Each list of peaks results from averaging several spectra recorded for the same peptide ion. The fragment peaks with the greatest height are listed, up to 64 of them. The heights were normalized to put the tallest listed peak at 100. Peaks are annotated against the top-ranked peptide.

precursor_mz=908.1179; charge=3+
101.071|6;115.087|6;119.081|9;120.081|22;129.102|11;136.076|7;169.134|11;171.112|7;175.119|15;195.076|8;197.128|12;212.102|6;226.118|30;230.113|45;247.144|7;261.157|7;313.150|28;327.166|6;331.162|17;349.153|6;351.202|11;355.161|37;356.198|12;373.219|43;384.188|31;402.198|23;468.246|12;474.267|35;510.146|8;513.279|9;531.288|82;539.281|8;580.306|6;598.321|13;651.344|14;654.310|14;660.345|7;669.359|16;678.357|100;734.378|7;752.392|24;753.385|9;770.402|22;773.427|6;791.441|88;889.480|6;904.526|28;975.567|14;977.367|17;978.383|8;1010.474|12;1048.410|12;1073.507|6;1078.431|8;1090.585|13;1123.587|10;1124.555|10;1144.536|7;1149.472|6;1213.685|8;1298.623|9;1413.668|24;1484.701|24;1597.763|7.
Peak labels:
678.36 → y6
791.44 → y7
531.29 → y5
230.11 → b2
373.22 → y3
355.16 → int(PQE)
474.27 → y4
384.19 → b4-H2O
226.12 → int(PQ)
313.15 → b3-H2O
904.53 → y8
752.39 → b8-H2O
402.20 → b4
770.40 → b8
120.08 → immonium F
331.16 → b3
669.36 → b7
175.12 → y1
975.57 → y9
651.34 → b7-H2O
598.32 → b6
1090.59 → y10
468.25 → int(PQEL)
197.13 → int(PV)
169.13 → int(PV-CO)
1124.56 → b11
753.39 → b8-NH3
513.28 → y5-H2O
539.28 → int(PQELA)
261.16 → int(IF)
171.11 → int(VA)
136.08 → immonium Y
660.35 → y6-H2O
773.43 → y7-H2O
101.07 → immonium Q
327.17 → int(TPQ)
212.10 → b2-H2O
580.31 → b6-H2O
Ranked matches: {"TQTAPVATPQELAD[Methylthio]YDAIIFGTPTR": 0.99}
Mods: methylthio (MMTS) blocking on D14; Formula: C120H188N30O40S; Calculated mass: 2721.3320 Da; Protein match: NAD(P)H dehydrogenase (quinone) (wrbA, P0A8G6); Location: 55-79; Species: Escherichia coli; Stretches of unproven order: T1-Q2, P5-V6, P9-E11, L12-Y15, P23-T24

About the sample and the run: Taxonomy: Escherichia coli. The method of fragmentation was HCD.